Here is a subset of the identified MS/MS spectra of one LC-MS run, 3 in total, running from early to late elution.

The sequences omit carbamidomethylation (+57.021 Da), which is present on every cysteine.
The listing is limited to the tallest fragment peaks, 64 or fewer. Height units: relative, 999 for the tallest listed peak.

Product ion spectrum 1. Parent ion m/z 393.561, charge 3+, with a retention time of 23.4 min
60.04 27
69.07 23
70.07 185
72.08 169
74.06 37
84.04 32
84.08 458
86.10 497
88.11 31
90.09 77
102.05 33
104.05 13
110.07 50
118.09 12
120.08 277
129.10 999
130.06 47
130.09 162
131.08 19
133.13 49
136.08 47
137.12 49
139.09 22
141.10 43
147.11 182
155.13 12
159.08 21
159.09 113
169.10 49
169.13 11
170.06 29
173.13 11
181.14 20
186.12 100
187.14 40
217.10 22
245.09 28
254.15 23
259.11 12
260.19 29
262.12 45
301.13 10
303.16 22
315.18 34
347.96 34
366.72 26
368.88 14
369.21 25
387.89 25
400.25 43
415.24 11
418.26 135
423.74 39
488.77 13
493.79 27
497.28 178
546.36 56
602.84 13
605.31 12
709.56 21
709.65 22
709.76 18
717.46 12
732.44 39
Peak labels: 74.06 is y1²⁺, 84.08 is immonium K-NH3, 86.10 is immonium L/I, 120.08 is immonium F, 129.10 is y1-H2O, 130.09 is y1-NH3, 131.08 is GT-CO internal, 147.11 is y1, 159.08 is GT internal, 159.09 is immonium W, 169.10 is b2-NH3, 186.12 is b2, 260.19 is y2, 262.12 is FN internal, 301.13 is NW internal, 315.18 is b3-H2O, 366.72 is y6²⁺, 387.89 is parent-NH3³⁺, 400.25 is y4-H2O, 418.26 is y4, 423.74 is y7²⁺, 488.77 is y8-NH3²⁺, 497.28 is y8²⁺, 546.36 is y5, 732.44 is y6
Peptide call: GKFNWKGTIK (secure, 99%)
Molecular formula: C56H87N15O13
Calculated monoisotopic mass: 1177.6608 Da
Share of listed intensity explained: 73%
Protein match: Cell growth-regulating nucleolar protein (LYAR, Q9NX58)

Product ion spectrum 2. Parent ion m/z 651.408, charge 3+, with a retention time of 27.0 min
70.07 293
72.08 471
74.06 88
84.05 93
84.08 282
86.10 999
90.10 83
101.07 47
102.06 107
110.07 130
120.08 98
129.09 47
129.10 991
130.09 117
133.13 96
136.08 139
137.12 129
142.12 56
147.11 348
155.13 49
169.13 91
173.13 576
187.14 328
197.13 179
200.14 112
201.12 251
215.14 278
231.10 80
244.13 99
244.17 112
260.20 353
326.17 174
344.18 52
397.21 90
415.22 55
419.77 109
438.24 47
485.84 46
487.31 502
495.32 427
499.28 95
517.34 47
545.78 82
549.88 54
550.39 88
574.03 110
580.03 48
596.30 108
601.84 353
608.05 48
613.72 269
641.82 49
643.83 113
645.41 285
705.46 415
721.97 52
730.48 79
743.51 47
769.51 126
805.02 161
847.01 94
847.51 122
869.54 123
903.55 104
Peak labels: 70.07 is immonium P, 72.08 is immonium V, 74.06 is y1²⁺, 84.05 is immonium E-H2O, 84.08 is immonium K-NH3, 86.10 is immonium L/I, 102.06 is immonium E, 129.10 is y1-H2O, 130.09 is y1-NH3, 147.11 is y1, 187.14 is a2, 197.13 is b2-H2O, 200.14 is AK internal, 215.14 is b2, 231.10 is TE internal, 244.13 is DK internal, 260.20 is y2, 326.17 is b3-H2O, 344.18 is b3, 397.21 is b4-H2O, 415.22 is b4, 485.84 is y8²⁺, 517.34 is y4, 549.88 is y9²⁺, 580.03 is y15³⁺, 613.72 is y16³⁺, 645.41 is parent-H2O³⁺, 705.46 is y12²⁺, 743.51 is y6, 769.51 is y13²⁺, 805.02 is y14²⁺, 847.01 is b15²⁺, 847.51 is b15²⁺+i, 869.54 is y15²⁺, 903.55 is b16²⁺
Peptide call: LTEAKPVDKVKLIKEIK (secure, 99%)
Molecular formula: C90H162N22O25
Calculated monoisotopic mass: 1951.2081 Da
Share of listed intensity explained: 64%
Protein match: Large ribosomal subunit protein bL12m (MRPL12, P52815)

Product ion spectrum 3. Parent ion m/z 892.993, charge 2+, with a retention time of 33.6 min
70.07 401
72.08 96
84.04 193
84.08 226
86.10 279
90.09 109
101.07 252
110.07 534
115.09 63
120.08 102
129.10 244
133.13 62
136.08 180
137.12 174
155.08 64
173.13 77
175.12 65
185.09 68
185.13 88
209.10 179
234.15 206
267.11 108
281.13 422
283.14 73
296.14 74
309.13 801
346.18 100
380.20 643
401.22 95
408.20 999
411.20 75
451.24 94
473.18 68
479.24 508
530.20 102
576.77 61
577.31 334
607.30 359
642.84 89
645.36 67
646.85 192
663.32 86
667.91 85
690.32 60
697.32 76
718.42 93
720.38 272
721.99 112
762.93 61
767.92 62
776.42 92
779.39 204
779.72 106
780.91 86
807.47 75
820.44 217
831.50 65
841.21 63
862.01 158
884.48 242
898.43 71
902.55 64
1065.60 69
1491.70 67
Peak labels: 72.08 is immonium V, 84.04 is immonium Q-NH3, 84.08 is immonium K-NH3, 86.10 is immonium L/I, 101.07 is immonium Q, 110.07 is immonium H, 129.10 is y1-H2O, 136.08 is immonium Y, 185.13 is AI internal, 234.15 is y2, 281.13 is a4, 309.13 is b4, 380.20 is a5, 408.20 is b5, 451.24 is a6, 479.24 is b6, 607.30 is b7, 645.36 is y11-NH3²⁺, 718.42 is y6, 720.38 is b8, 767.92 is b15-NH3²⁺, 776.42 is b15²⁺, 807.47 is y14²⁺, 831.50 is y7, 884.48 is parent-NH3²⁺, 902.55 is y8, 1065.60 is y9
Peptide call: GGGHVAQIYAIRQSISK (secure, 99%)
Molecular formula: C78H129N25O23
Calculated monoisotopic mass: 1783.9693 Da
Share of listed intensity explained: 63%
Protein match: Small ribosomal subunit protein uS9 (RPS16, P62249)

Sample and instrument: organism=Homo sapiens. Digest: trypsin. The method of fragmentation was HCD.